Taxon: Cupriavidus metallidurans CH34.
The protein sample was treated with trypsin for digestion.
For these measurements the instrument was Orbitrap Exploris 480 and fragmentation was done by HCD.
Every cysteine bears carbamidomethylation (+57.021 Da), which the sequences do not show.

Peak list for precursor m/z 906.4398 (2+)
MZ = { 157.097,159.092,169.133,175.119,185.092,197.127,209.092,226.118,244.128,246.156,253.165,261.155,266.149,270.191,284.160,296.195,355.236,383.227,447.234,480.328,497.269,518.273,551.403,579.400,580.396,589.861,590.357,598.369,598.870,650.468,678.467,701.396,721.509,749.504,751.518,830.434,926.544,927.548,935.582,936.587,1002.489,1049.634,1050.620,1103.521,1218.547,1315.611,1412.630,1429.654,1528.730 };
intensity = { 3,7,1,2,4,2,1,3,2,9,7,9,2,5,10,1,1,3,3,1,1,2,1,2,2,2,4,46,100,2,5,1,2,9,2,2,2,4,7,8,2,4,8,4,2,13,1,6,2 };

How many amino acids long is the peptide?
Residues: 17.

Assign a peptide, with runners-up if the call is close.
1. SPVVNPDTGDENLIDAR	confident

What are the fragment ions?
157.097 a2 | 175.119 y1 | 185.092 b2 | 246.156 y2 | 266.149 b3-H2O | 284.160 b3 | 296.195 internal PVV | 355.236 a4 | 383.227 b4 | 497.269 b5 | 701.396 y6 | 830.434 y7 | 1002.489 y9 | 1103.521 y10 | 1218.547 y11 | 1315.611 y12 | 1412.630 y13-NH3 | 1429.654 y13 | 1528.730 y14

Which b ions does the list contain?
b2, b3, b4 and b5.

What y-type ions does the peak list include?
y1, y2, y6, y7, y9, y10, y11, y12, y13 and y14.

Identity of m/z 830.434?
What appears at m/z 830.434 is y7, namely the last 7 residues (ENLIDAR), charge 1+.

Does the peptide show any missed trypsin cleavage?
There are none.